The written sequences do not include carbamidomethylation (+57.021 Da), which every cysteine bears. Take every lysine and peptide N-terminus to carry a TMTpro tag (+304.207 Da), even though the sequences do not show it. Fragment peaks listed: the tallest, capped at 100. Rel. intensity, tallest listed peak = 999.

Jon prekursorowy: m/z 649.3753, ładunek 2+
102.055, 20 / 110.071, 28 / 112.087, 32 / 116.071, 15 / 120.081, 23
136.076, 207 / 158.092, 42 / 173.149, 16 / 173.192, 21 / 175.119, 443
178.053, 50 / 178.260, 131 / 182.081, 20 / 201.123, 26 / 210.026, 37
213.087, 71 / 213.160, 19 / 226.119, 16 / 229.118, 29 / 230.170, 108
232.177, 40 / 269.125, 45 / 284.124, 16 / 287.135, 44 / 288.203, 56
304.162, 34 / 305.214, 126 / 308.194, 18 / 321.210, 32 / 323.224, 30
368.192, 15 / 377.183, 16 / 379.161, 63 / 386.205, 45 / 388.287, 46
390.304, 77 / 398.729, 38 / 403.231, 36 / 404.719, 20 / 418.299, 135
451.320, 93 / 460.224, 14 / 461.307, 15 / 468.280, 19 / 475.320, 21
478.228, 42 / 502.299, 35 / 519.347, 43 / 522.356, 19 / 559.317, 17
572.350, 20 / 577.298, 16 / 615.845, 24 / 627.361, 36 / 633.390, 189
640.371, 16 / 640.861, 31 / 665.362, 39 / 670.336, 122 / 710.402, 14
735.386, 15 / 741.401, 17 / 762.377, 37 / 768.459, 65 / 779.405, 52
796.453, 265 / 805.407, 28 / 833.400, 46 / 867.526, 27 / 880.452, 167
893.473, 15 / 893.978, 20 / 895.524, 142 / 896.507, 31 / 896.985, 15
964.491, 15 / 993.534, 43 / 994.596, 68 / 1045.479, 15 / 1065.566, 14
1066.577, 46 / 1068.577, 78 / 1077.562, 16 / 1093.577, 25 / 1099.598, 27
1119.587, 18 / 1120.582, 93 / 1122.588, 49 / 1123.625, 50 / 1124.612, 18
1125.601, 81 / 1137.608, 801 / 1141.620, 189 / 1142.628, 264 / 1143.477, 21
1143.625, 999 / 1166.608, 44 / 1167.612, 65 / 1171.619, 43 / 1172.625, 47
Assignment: ITNYVVER
Est. probability: 99%
Formula: C52[13C]7H97N13[15N]2O17 | Calculated monoisotopic mass: 1296.7362 Da | Backbone bonds with an ion: 7 of 7 | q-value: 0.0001 | Protein's organism: Mus musculus | Precursor neutral mass: 1296.736 Da
Explained peaks: y1 = 175.119; y2 = 304.162; y3 = 403.231; y4 = 502.299; y5 = 665.362; y6 = 779.405; y7 = 880.452; b1 = 418.299; b2 = 519.347; b3 = 633.390; b4 = 796.453; b5 = 895.524; b6 = 994.596; b7 = 1123.625; y1-NH3 = 158.092; y2-NH3 = 287.135; y3-NH3 = 386.205; y6-NH3 = 762.377; a1 = 390.304; a4 = 768.459; a5 = 867.526; parent-H2O++ = 640.371; parent-NH3++ = 640.861; internal-NYV = 377.183; internal-TNY = 379.161; internal-TNYV = 478.228; immonium E = 102.055; immonium R-NH3 = 112.087; immonium Y = 136.076; cleaved tag = 305.214

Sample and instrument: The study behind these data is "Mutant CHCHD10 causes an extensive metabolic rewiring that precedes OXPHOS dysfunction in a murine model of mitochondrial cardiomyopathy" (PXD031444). Organism of origin: Mus musculus. Sample details: material: heart. Digested with trypsin. Peptides were fragmented with HCD and the spectra were recorded on Orbitrap Fusion Lumos.